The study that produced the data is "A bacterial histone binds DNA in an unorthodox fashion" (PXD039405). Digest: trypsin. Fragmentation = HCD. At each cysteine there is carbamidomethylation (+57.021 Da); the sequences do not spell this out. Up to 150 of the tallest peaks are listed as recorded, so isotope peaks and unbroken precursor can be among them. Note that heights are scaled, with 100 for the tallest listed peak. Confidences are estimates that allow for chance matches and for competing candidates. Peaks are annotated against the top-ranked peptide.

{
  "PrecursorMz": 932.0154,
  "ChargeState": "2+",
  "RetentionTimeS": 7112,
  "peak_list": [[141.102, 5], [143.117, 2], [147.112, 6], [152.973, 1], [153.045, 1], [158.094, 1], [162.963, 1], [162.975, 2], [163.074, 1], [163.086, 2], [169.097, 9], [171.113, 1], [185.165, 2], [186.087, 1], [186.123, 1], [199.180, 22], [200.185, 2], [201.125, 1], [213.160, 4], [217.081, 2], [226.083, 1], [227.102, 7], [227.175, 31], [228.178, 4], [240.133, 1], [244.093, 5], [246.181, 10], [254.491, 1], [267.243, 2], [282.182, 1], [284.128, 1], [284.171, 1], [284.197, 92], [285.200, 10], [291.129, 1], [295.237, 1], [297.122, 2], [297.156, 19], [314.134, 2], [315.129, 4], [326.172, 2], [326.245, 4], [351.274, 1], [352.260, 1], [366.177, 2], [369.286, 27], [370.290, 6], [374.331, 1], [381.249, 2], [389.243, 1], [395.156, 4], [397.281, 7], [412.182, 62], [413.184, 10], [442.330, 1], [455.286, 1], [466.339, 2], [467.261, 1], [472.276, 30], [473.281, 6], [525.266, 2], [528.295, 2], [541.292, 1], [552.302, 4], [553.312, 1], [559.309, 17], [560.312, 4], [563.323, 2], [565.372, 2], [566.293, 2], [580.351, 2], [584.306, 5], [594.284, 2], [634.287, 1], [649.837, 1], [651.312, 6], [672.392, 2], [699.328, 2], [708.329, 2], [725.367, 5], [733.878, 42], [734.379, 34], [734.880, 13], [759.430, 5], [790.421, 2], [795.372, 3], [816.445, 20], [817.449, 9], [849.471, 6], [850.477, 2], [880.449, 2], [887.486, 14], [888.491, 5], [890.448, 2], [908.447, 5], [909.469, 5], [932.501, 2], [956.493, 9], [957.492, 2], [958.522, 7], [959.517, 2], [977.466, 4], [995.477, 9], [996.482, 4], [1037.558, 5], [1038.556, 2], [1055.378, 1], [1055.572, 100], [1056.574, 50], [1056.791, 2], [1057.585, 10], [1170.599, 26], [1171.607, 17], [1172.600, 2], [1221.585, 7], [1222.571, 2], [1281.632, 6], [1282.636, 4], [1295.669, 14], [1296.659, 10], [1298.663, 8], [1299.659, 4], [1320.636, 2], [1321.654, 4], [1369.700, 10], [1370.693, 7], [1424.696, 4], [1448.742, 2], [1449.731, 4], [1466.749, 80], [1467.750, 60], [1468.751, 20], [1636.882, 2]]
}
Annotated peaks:
m/z 147.112: y1
m/z 246.181: y2
m/z 472.276: y4
m/z 559.309: y5
m/z 672.392: y6
m/z 759.430: y7
m/z 816.445: y8
m/z 887.486: y9
m/z 958.522: y10
m/z 1055.572: y11
m/z 528.295: y11^2+
m/z 1170.599: y12
m/z 1298.663: y13
m/z 649.837: y13^2+
m/z 1369.700: y14
m/z 1466.749: y15
m/z 733.878: y15^2+
m/z 790.421: y16^2+
m/z 227.175: b2
m/z 284.197: b3
m/z 397.281: b4
m/z 565.372: b6
m/z 541.292: y5-H2O
m/z 1037.558: y11-H2O
m/z 1281.632: y13-NH3
m/z 1448.742: y15-H2O
m/z 1449.731: y15-NH3
m/z 725.367: y15-NH3^2+
m/z 199.180: a2
m/z 369.286: a4
m/z 141.102: int(PA-CO)
m/z 143.117: int(LG-CO)
m/z 169.097: int(PA)
m/z 171.113: int(LG)
m/z 201.125: int(SL)
m/z 227.102: int(PE)
m/z 240.133: int(PAA)
m/z 244.093: int(QD)
m/z 282.182: int(LPA)
m/z 297.156: int(PAQ)
m/z 314.134: int(SPE)
m/z 315.129: int(AQD)
m/z 326.172: int(PEV)
m/z 381.249: int(LGLP)
m/z 412.182: int(PAQD)
m/z 200.185: a2 13C
m/z 228.178: b2 13C
m/z 285.200: b3 13C
m/z 370.290: a4 13C
m/z 413.184: int(PAQD) 13C
m/z 473.281: y4 13C
m/z 560.312: y5 13C
m/z 734.379: y15^2+ 13C
m/z 734.880: y15^2+ 13C2
m/z 817.449: y8 13C
m/z 888.491: y9 13C
m/z 959.517: y10 13C
m/z 1038.556: y11-H2O 13C
m/z 1056.574: y11 13C
m/z 1057.585: y11 13C2
m/z 1171.607: y12 13C
m/z 1282.636: y13-NH3 13C
m/z 1299.659: y13 13C
m/z 1370.693: y14 13C
m/z 1467.750: y15 13C
m/z 1468.751: y15 13C2
Peptide candidates: {"LLGLPAQDPAAGSLSPEVK": "confident, 99%"}
Formula: C83H139N21O27
Precursor error: +0.7 ppm
Explained intensity: 84%
Neutral mass: 1862.016 Da
Order not shown by the fragments: P16-E17